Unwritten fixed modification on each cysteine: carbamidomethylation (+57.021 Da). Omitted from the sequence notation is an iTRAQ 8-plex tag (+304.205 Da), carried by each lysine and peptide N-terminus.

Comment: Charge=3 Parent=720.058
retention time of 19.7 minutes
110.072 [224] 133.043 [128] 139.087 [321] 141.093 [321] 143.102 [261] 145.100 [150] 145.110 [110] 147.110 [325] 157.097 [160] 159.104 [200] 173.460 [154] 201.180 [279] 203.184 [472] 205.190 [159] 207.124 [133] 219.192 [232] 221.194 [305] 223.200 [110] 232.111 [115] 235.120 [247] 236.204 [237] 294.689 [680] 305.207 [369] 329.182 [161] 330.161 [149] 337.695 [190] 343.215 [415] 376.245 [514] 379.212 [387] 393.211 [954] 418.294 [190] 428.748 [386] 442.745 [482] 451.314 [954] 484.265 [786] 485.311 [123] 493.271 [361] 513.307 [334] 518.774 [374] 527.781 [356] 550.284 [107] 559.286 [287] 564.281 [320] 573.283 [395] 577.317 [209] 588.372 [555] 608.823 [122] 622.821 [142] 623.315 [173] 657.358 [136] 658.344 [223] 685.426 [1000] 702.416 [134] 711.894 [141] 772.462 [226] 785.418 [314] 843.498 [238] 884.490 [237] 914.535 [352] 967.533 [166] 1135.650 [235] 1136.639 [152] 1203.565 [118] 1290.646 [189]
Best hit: AHSGQVTCVAASPHK
Probability: 99%
Molecular formula: C78[13C]14H152N28[15N]2O27S
Matched intensity: 57%
Cleavages seen: 13 of 14
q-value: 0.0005
Order taken from the database: S3-G4
Ions assigned: {"imm(H)": 110.072, "imm(C(cam))": 133.043, "int(PH-CO)": 207.124, "int(PH)": 235.120, "y(2)(2+)": 294.689, "b(4)(2+)": 329.182, "y(3)(2+)": 343.215, "b(1)": 376.245, "b(5)(2+)": 393.211, "b(6)(2+)": 442.745, "y(1)": 451.314, "b(7)-H2O(2+)": 484.265, "a(2)": 485.311, "b(7)(2+)": 493.271, "b(2)": 513.307, "b(8)-H2O(2+)": 564.281, "b(8)(2+)": 573.283, "y(2)": 588.372, "b(9)(2+)": 622.821, "b(4)": 657.358, "b(10)(2+)": 658.344, "y(3)": 685.426, "y(4)": 772.462, "b(5)": 785.418, "y(5)": 843.498, "b(6)": 884.490, "y(6)": 914.535, "b(7)-H2O": 967.533}

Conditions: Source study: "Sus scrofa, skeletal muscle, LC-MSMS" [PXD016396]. Origin (species): Sus scrofa domesticus. Muscle lysed in SDS/urea buffer with PMSF, reduced with TCEP, alkylated with iodoacetamide, trypsin digested, iTRAQ 8-plex labelled, pooled and fractionated; nano-LC-MS/MS on an Orbitrap instrument. The sample: run type: fraction series; strain: Duroc x Landrace x Large White crossbred; material: longissimus dorsi skeletal muscle; multiplexed diets: control (1.31% lysine), lysine deficiency (0.83% lysine), lysine rescue, pooled reference; fraction: 14. The digestion used trypsin. For these measurements the instrument was Orbitrap Fusion and fragmentation was done by HCD.